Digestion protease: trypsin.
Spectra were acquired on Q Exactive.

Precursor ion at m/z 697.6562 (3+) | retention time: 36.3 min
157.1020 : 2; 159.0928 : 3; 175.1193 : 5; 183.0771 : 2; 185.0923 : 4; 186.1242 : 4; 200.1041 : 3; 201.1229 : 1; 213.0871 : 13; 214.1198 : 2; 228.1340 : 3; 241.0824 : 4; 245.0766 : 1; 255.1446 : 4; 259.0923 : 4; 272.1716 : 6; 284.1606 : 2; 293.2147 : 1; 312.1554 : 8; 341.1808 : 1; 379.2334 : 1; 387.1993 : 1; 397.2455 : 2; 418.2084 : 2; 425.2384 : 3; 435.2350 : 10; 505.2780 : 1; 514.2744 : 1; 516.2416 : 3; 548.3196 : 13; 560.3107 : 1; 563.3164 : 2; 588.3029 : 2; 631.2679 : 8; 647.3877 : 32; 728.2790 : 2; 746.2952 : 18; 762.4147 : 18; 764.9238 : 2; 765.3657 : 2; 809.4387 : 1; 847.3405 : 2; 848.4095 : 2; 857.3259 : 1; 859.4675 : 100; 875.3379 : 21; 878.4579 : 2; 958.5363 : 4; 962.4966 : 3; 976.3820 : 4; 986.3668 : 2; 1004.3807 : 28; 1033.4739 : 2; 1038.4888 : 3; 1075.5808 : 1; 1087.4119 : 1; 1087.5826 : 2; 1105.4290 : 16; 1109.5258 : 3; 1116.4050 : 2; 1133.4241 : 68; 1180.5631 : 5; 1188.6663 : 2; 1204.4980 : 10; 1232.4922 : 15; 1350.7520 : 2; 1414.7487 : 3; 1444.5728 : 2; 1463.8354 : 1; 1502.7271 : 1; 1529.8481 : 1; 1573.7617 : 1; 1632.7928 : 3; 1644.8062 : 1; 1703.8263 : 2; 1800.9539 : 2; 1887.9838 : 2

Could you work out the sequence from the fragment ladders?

The neutral mass calculated from the precursor m/z 697.6562 and charge 3+ is 2089.947 Da.

Reading from the C-terminal end, the y series starts at water plus a proton (19.018):
y1 175.1193: +156.1015 = R
y2 272.1716: +97.0523 = P
y3 435.2350: +163.0634 = Y
y4 548.3196: +113.0846 = L/I
y5 647.3877: +99.0681 = V
y6 762.4147: +115.0270 = D
y7 859.4675: +97.0528 = P
y8 958.5363: +99.0688 = V
y9 1087.5826: +129.0463 = E
Beyond the last y ion, up to the whole peptide (MH+): 1003.37 = an unresolved gap

b ions read from the N-terminal end; the starting point is a proton (1.007):
b? 387.1993: +386.1920 = an unresolved gap
b? 516.2416: +129.0423 = E
b? 631.2679: +115.0263 = D
b? 746.2952: +115.0273 = D
b? 875.3379: +129.0427 = E
b? 1004.3807: +129.0428 = E
b? 1133.4241: +129.0434 = E
b? 1232.4922: +99.0681 = V
b? 1444.5728: +212.0806 = tentatively D + P, order unknown

These singly charged ions give only part of the sequence: [386.1920]EDDEEEVPDVLYPR. L is written for L/I.

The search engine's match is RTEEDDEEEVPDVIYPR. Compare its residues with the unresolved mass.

386.1920 Da is RTE, whose residues add up to 386.191.
Its calculated mass is 2089.944 Da, and the precursor gives 2089.947.

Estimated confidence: very strong
Assignments: y1 at 175.1193, int. PD-CO at 185.0923, int. PD at 213.0871, int. EE-H2O at 241.0824, int. ED at 245.0766, y2-NH3 at 255.1446, int. EE at 259.0923, y2 at 272.1716, int. VPD at 312.1554, b3 at 387.1993, y3-NH3 at 418.2084, int. PDVI at 425.2384, y3 at 435.2350, b4 at 516.2416, y4 at 548.3196, int. PDVIY at 588.3029, b5 at 631.2679, y5 at 647.3877, b6-H2O at 728.2790, b6 at 746.2952, y6 at 762.4147, a7 at 847.3405, b7-H2O at 857.3259, y7 at 859.4675, b7 at 875.3379, y8 at 958.5363, a8 at 976.3820, b8-H2O at 986.3668, b8 at 1004.3807, y9 at 1087.5826, a9 at 1105.4290, b9-NH3 at 1116.4050, b9 at 1133.4241, a10 at 1204.4980, b10 at 1232.4922, b12 at 1444.5728